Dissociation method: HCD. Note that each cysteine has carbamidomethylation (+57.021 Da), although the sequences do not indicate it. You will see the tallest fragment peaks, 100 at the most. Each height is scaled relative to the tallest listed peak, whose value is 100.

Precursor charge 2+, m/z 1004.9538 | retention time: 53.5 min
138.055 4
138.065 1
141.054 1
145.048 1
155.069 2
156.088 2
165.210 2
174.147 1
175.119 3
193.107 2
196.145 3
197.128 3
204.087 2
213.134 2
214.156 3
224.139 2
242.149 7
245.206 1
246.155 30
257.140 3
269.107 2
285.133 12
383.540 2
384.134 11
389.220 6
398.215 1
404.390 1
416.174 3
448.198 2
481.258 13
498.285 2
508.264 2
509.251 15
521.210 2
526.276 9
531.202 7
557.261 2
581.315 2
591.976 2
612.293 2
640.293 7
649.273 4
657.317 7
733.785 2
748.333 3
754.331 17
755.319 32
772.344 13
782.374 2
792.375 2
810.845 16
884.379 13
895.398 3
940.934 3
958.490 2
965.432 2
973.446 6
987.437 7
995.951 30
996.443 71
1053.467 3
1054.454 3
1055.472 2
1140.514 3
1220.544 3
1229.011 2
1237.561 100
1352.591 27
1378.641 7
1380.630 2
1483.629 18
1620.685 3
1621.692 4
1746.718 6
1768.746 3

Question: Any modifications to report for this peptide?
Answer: No reportable modification.

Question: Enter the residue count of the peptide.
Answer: 17 residues long.

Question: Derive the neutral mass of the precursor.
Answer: From (m/z − 1.00728) × 2 we get 2007.893 Da.

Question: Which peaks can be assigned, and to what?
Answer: 175.119 -> y1; 214.156 -> a2; 224.139 -> b2-H2O; 242.149 -> b2; 246.155 -> y2; 257.140 -> FH-CO internal; 269.107 -> HM internal; 285.133 -> FH internal; 384.134 -> HMD internal; 389.220 -> b3; 398.215 -> LFH internal; 416.174 -> FHM internal; 508.264 -> b4-H2O; 509.251 -> b4-NH3; 521.210 -> y4; 526.276 -> b4; 531.202 -> FHMD internal; 640.293 -> b5-NH3; 649.273 -> y5; 657.317 -> b5; 748.333 -> y6; 754.331 -> b6-H2O; 755.319 -> b6-NH3; 772.344 -> b6; 810.845 -> y14++; 884.379 -> y15++; 895.398 -> y7; 940.934 -> y16++; 995.951 -> p-H2O++; 996.443 -> y8; 1053.467 -> y9; 1140.514 -> y10; 1220.544 -> y11-NH3; 1237.561 -> y11; 1352.591 -> y12; 1483.629 -> y13; 1620.685 -> y14; 1621.692 -> y14 13C; 1746.718 -> b15-NH3

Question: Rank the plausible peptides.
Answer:
1) QLFHMDPSGTFVQCDAR (99%)